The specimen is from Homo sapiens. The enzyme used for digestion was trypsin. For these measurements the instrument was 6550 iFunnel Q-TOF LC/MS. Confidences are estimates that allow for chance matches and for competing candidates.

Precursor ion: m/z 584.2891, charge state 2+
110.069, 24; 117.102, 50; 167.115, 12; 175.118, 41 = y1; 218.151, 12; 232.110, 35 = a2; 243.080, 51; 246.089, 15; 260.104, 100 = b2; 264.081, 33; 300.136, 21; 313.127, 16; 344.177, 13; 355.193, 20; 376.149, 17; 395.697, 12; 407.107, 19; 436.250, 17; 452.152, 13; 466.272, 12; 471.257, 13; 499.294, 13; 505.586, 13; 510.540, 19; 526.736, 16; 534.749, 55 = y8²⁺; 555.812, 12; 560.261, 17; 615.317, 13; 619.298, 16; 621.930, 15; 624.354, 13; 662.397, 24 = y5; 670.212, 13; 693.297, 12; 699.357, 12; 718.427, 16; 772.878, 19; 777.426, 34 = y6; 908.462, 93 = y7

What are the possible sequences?
VC[Carbamidomethyl]MDFNIIR (confident, 99%)

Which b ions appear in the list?
b2.

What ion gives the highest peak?
For m/z 260.104, the assignment is b2: the first 2 residues (VC), charge 1+.

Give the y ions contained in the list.
y1, y5, y6, y7 and y8.